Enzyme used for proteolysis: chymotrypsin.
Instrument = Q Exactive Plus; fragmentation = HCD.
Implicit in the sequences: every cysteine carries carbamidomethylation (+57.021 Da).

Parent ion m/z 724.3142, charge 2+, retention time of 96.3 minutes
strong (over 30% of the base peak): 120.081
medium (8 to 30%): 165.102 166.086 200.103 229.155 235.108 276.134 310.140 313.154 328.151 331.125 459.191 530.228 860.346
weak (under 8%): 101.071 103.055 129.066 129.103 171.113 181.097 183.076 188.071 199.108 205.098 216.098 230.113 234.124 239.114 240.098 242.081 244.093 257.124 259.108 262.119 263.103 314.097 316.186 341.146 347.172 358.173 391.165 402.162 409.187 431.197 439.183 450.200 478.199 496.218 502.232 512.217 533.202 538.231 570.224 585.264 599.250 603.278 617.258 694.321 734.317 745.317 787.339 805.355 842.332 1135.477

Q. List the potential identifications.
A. FQPTEMASQDFF - 0.99

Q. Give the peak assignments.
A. 120.08 imm. F, 276.13 b2, 166.09 y1, 331.13 int. SQD, 235.11 int. DF-CO, 328.15 int. PTE, 313.15 y2, 530.23 int. PTEMA, 310.14 int. PTE-H2O, 459.19 int. PTEM, 216.10 int. SQ, 101.07 imm. Q, 263.10 int. DF, 244.09 int. QD, 259.11 b2-NH3, 805.36 b7, 734.32 b6, 402.16 int. ASQD, 603.28 b5, 1135.48 b10, 617.26 int. PTEMAS, 199.11 int. PT, 181.10 int. PT-H2O, 787.34 b7-H2O, 585.26 b5-H2O, 538.23 y4-H2O, 171.11 int. PT-CO

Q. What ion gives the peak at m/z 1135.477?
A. The ion observed at m/z 1135.477 is b10. It represents the first 10 residues (FQPTEMASQD), charge 1+.

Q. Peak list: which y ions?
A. y1 and y2.

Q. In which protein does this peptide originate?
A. AP-2 complex subunit alpha-2 (AP2A2, O94973), residues 827 to 838.

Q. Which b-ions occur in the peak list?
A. b2, b5, b6, b7 and b10.